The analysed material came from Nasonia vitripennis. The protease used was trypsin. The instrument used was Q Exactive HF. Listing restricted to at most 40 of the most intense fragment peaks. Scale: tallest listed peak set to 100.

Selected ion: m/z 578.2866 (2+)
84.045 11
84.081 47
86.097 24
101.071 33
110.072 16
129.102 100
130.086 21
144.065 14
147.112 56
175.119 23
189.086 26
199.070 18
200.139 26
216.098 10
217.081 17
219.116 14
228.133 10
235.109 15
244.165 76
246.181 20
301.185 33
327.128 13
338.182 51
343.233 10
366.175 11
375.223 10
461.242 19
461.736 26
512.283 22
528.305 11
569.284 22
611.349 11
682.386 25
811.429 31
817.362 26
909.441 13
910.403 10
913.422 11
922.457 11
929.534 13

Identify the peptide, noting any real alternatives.
DTQEAVHEVK [very strong]

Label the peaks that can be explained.
129.102 y1-H2O, 147.112 y1, 84.081 imm. K-NH3, 101.071 imm. Q, 811.429 y7, 189.086 a2, 461.736 y8-NH3²⁺, 682.386 y6, 512.283 y4, 569.284 parent-H2O²⁺, 130.086 y1-NH3, 246.181 y2, 461.242 y8-H2O²⁺, 199.070 b2-H2O, 217.081 b2, 110.072 imm. H, 327.128 b3-H2O, 366.175 internal VHE, 922.457 y8-NH3, 84.045 imm. E-H2O, 611.349 y5, 375.223 y3

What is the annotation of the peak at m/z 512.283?
The annotation at m/z 512.283 is y4, which stands for the last 4 residues (HEVK), charge 1+.